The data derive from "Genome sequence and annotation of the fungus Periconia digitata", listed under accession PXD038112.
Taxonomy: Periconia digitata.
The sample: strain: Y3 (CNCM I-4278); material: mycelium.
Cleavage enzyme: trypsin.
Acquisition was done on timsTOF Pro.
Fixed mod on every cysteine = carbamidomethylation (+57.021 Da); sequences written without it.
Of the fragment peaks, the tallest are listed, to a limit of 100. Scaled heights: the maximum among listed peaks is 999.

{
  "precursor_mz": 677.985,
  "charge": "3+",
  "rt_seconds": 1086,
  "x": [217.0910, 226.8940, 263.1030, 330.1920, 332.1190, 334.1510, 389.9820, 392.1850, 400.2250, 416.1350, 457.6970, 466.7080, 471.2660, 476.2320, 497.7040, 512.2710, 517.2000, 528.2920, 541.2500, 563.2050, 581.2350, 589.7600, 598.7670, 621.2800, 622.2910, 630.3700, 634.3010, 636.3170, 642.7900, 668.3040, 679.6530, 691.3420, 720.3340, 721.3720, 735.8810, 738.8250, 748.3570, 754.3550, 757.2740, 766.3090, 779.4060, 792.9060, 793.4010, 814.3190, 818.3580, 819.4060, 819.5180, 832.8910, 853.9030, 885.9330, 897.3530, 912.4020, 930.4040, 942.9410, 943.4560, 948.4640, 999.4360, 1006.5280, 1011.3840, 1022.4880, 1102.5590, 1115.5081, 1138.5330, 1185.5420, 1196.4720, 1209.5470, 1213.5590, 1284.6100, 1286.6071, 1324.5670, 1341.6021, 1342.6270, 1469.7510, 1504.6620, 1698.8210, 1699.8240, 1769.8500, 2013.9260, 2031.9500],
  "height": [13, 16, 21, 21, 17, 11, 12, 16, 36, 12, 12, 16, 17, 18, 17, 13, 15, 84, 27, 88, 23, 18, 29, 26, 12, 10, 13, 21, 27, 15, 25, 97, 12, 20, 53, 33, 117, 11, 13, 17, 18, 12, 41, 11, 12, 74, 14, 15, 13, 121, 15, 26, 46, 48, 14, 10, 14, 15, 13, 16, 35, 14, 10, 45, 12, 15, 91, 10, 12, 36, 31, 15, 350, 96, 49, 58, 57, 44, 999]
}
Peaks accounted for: 400.2250 -> y(4); 471.2660 -> y(5); 528.2920 -> y(6); 691.3420 -> y(7); 748.3570 -> y(8); 819.4060 -> y(9); 1102.5590 -> y(12); 1469.7510 -> y(15); 792.9060 -> y(16)²⁺; 1698.8210 -> y(17); 1769.8500 -> y(18); 942.9410 -> y(19)²⁺; 263.1030 -> b(2); 563.2050 -> b(5); 930.4040 -> b(8); 1213.5590 -> b(11); 1284.6100 -> b(12); 642.7900 -> b(12)²⁺; 1341.6021 -> b(13); 1504.6620 -> b(14); 757.2740 -> b(7)-NH3; 912.4020 -> b(8)-H2O; 598.7670 -> b(11)-NH3²⁺; 634.3010 -> b(12)-NH3²⁺; 1324.5670 -> b(13)-NH3; 2031.9500 -> p; 1699.8240 -> y(17) isotope
First choice: FDANDPNRPSVAGYGAAPGR [99%]
Modified residues: none
Molecular formula: C87H130N28O29
Backbone bonds with an ion: 12 of 19
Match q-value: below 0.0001
From protein: WW domain-containing protein (PDIGIT_LOCUS14645, A0A9W4XS04)
Position in protein: 127-146
Protein's organism: Periconia digitata